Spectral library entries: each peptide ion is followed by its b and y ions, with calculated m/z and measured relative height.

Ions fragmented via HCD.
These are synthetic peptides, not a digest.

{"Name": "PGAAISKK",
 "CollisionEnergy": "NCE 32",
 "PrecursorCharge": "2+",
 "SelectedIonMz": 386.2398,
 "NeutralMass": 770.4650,
 "mass_to_charge": [147.113, 155.081, 226.119, 275.208, 297.156, 313.187, 337.713, 362.240, 410.240, 475.324, 497.272, 546.361, 617.398, 625.367, 674.420],
 "intensity": [4900, 5498, 4600, 2100, 6499, 1300, 200, 4299, 1200, 1600, 600, 1700, 2300, 400, 10000],
 "annotation": ["y1", "b2", "b3", "y2", "b4", "b7++", "y7++", "y3", "b5", "y4", "b6", "y5", "y6", "b7", "y7"]}

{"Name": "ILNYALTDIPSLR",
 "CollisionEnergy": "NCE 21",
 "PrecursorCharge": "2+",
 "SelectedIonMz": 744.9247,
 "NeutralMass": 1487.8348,
 "mass_to_charge": [175.119, 227.175, 341.218, 375.235, 472.288, 504.282, 575.319, 585.372, 631.841, 688.403, 700.399, 789.451, 801.446, 904.477, 914.531, 985.568, 1017.562, 1148.631, 1262.674],
 "intensity": [563, 2113, 3521, 423, 10000, 1971, 4365, 2534, 2253, 3098, 3943, 845, 8169, 1831, 7466, 5635, 2676, 2113, 2394],
 "annotation": ["y1", "b2", "b3", "y3", "y4", "b4", "b5", "y5", "y11++", "b6", "y6", "b7", "y7", "b8", "y8", "y9", "b9", "y10", "y11"]}

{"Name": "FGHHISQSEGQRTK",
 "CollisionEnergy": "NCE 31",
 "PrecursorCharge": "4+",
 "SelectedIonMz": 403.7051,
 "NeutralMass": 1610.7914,
 "mass_to_charge": [147.113, 205.097, 240.111, 248.160, 295.174, 296.653, 340.169, 342.156, 359.696, 403.212, 404.198, 404.262, 424.221, 447.714, 467.241, 469.908, 479.215, 488.915, 510.757, 567.299, 589.342, 592.299, 635.829, 679.331, 718.384, 805.416, 933.475, 1020.507, 1133.591],
 "intensity": [1000, 1100, 800, 600, 2900, 700, 1300, 2200, 700, 3501, 1899, 1500, 1500, 800, 600, 2200, 4199, 4800, 5498, 2400, 10000, 800, 6299, 500, 3201, 5801, 500, 2000, 200],
 "annotation": ["y1", "b2", "b4++", "y2", "y5++", "b5++", "b6++", "b3", "y6++", "y7++", "b7++", "y3", "y11+++", "b8++", "y8++", "y12+++", "b4", "y13+++", "y9++", "y10++", "y5", "b5", "y11++", "b6", "y6", "y7", "y8", "y9", "y10"]}

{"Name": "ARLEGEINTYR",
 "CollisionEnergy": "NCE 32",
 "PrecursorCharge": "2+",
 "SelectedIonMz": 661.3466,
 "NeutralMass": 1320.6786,
 "mass_to_charge": [175.119, 228.146, 328.672, 338.182, 341.230, 385.214, 439.230, 470.272, 492.759, 527.294, 547.777, 553.273, 625.828, 656.336, 666.357, 769.420, 795.400, 852.421, 883.463, 981.464, 984.511, 1094.548, 1147.574],
 "intensity": [9893, 3804, 217, 1740, 761, 217, 1305, 5000, 1522, 544, 326, 2065, 978, 7827, 5762, 3369, 1087, 10000, 3804, 5220, 2827, 8154, 2391],
 "annotation": ["y1", "b2", "b6++", "y2", "b3", "b7++", "y3", "b4", "b9++", "b5", "y9++", "y4", "y10++", "b6", "y5", "b7", "y6", "y7", "b8", "y8", "b9", "y9", "b10"]}

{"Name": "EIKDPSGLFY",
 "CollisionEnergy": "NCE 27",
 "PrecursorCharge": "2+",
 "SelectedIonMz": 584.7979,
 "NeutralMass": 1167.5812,
 "mass_to_charge": [182.081, 243.134, 329.150, 371.229, 420.727, 442.234, 486.256, 494.261, 670.341, 683.340, 727.362, 798.367, 840.446, 926.462, 987.515, 1039.546],
 "intensity": [7500, 400, 10000, 200, 700, 400, 700, 400, 200, 600, 2000, 300, 8599, 3000, 2400, 200],
 "annotation": ["y1", "b2", "y2", "b3", "b8++", "y3", "b4", "b9++", "b6", "y6", "b7", "y7", "b8", "y8", "b9", "y9"]}

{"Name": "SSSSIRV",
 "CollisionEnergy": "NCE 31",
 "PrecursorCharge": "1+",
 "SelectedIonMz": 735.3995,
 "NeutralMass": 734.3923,
 "mass_to_charge": [175.071, 262.103, 274.187, 349.135, 387.271, 462.219, 474.303, 561.336, 618.321],
 "intensity": [1200, 800, 1801, 3899, 1500, 1500, 1000, 1000, 10000],
 "annotation": ["b2", "b3", "y2", "b4", "y3", "b5", "y4", "y5", "b6"]}

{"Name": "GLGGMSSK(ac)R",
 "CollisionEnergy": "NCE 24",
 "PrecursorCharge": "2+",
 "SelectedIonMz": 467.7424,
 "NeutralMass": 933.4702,
 "mass_to_charge": [171.113, 175.119, 228.134, 285.156, 325.668, 345.224, 354.179, 382.690, 416.196, 432.257, 439.232, 519.289, 650.329, 707.350, 764.372],
 "intensity": [2500, 300, 700, 500, 500, 200, 200, 1400, 500, 1100, 400, 4800, 1400, 1801, 10000],
 "annotation": ["b2", "y1", "b3", "b4", "y5++", "y2", "y6++", "y7++", "b5", "y3", "y8++", "y4", "y5", "y6", "y7"]}